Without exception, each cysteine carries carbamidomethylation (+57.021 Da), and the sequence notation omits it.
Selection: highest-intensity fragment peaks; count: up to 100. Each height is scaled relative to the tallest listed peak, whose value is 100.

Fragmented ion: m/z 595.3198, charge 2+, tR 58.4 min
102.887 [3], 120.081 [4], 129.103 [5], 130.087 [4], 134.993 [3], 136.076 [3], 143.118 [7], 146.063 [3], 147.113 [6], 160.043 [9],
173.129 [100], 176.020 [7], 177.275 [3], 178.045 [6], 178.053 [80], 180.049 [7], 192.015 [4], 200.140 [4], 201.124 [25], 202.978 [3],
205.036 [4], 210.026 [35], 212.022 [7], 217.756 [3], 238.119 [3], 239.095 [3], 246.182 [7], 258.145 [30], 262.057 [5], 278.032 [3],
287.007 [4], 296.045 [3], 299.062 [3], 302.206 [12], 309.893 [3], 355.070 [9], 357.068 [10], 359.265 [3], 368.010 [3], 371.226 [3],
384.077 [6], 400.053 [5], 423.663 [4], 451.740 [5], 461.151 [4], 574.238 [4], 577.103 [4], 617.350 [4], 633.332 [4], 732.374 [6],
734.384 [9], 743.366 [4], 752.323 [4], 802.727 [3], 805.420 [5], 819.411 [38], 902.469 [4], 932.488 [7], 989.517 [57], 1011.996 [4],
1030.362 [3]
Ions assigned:
y1 +K 147.11
y2 +V 246.18
y3 +I 359.27
y5 +EE 617.35
y6 +D 732.37
y7 +S 819.41
y8 +L 932.49
y9 +G 989.52
b2 +SL 201.12
b3 +G 258.15
b4 +L 371.23
y1-H2O 129.10
y1-NH3 130.09
a2 173.13
int(SDEE) 461.15
Shortlist:
#1 SLGLSDEEIVK [99%]
Modified residues: none; Molecular formula: C51H88N12O20; Explained intensity: 48%; Protein: Leucine--tRNA ligase, cytoplasmic (LARS1, Q9P2J5); Observed mass: 1188.625 Da; Residues the ladder does not order: S1-L2

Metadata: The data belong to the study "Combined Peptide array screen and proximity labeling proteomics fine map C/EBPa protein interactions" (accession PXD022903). Sample source (organism): Homo sapiens. The sample: strain: NB4; material: cells; extract: neutravidin pulldown of biotinylated proteins; method: BioID, label-free DDA, Q Exactive HF-X. The digesting enzyme was trypsin. The fragmentation method was HCD.